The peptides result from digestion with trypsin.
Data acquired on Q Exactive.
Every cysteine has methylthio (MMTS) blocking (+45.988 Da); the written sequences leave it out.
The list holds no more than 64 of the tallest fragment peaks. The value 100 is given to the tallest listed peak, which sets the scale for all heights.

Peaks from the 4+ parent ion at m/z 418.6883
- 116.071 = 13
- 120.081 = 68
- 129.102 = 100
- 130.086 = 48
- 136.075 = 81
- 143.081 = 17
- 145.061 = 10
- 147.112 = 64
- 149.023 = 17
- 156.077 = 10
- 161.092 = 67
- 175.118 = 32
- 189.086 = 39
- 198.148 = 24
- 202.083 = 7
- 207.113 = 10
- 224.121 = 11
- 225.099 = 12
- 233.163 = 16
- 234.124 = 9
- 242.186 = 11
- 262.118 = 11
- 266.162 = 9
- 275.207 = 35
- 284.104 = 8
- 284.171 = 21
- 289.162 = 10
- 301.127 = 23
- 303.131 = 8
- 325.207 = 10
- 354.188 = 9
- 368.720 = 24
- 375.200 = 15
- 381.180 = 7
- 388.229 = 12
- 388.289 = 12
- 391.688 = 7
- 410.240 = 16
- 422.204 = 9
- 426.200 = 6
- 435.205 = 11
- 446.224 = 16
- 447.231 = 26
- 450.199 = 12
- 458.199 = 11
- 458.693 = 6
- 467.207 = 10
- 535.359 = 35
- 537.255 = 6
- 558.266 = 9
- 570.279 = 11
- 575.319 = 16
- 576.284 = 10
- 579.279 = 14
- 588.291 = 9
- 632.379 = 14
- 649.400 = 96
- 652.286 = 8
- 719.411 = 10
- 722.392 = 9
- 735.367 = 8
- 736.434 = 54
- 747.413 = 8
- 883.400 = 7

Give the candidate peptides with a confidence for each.
RM(ox)NFSHGSYEYHK (prob. 99%)

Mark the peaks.
| m/z | ion |
|---|---|
| 120.081 | imm(F) |
| 129.102 | y1-H2O+ |
| 130.086 | y1-NH3+ |
| 136.075 | imm(Y) |
| 147.112 | y1+ |
| 224.121 | y3++ |
| 266.162 | y2-H2O+ |
| 284.171 | y2+ |
| 354.188 | b3-CH4SO+ |
| 447.231 | y3+ |
| 458.199 | b8-H2O++ |
| 458.693 | b8-NH3++ |
| 467.207 | b8++ |
| 558.266 | y4-H2O+ |
| 576.284 | y4+ |
| 588.291 | b5-CH4SO+ |
| 652.286 | b5+ |
| 883.400 | y7+ |